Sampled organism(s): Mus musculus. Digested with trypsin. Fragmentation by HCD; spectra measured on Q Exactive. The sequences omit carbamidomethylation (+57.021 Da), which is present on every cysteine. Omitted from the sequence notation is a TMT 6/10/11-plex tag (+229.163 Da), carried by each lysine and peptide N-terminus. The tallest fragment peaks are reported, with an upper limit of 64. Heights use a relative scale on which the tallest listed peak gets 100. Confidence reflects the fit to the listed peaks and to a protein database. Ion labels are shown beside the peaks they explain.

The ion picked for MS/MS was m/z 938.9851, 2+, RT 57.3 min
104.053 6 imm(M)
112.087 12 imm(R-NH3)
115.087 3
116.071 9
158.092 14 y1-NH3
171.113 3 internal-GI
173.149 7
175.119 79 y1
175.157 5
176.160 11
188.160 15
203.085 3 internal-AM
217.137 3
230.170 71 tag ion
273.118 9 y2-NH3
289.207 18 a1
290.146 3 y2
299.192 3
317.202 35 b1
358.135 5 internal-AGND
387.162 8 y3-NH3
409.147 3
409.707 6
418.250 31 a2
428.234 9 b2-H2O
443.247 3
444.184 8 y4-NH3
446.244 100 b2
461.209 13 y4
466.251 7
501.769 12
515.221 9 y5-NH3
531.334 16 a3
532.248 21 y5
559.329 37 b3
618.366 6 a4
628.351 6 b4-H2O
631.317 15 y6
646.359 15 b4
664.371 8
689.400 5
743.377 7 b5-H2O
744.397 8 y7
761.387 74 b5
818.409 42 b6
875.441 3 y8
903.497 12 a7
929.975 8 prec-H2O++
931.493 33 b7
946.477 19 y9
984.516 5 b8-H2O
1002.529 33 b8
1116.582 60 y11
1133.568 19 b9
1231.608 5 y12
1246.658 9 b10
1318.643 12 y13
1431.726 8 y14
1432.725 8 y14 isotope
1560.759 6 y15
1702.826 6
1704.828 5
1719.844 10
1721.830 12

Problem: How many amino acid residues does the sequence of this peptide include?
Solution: Number of residues: 16.

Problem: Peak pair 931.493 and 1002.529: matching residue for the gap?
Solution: gap=71.036; residue=alanine (A); residue mass=71.037

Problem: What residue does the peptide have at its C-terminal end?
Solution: Arginine [R].

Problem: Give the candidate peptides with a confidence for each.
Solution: SELSDGIAMLVAGNDR, near certain, 99%

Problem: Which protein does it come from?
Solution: Tripartite motif-containing protein 54 (Trim54, Q9ERP3), residues 172 to 187.

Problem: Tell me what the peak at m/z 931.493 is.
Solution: Peak m/z 931.493 -> b7: the first 7 residues (SELSDGI), charge 1+.

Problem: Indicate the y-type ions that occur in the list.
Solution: y1, y2, y4, y5, y6, y7, y8, y9, y11, y12, y13, y14 and y15.

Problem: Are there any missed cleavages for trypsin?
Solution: No site was missed.